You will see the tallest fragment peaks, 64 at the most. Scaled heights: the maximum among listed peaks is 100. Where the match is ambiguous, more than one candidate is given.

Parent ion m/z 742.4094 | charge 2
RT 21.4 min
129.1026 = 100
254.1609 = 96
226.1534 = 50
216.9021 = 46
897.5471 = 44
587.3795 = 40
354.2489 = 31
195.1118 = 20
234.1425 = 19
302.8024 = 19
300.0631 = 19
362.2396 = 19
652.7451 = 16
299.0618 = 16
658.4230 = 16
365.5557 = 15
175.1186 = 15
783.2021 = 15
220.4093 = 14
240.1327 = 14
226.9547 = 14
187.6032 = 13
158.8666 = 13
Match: KAEEEPAAAPKKSK
Match probability: 0.90
Modified residues: none
Elemental formula: C64H110N18O22
Mass error: +0.0 ppm
Precursor neutral mass: 1482.804 Da
Ions assigned:
129.1026 = 100 y1-H2O
254.1609 = 96 none
226.1534 = 50 none
216.9021 = 46 none
897.5471 = 44 y9
587.3795 = 40 y5
354.2489 = 31 internal-PKK
195.1118 = 20 none
234.1425 = 19 y2
302.8024 = 19 none
300.0631 = 19 none
362.2396 = 19 y3
652.7451 = 16 none
299.0618 = 16 none
658.4230 = 16 y6
365.5557 = 15 none
175.1186 = 15 none
783.2021 = 15 none
220.4093 = 14 none
240.1327 = 14 internal-PAA
226.9547 = 14 none
187.6032 = 13 none
158.8666 = 13 none

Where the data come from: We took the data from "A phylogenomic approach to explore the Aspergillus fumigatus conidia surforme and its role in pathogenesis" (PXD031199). Cleaved with trypsin. Recorded on Q Exactive HF.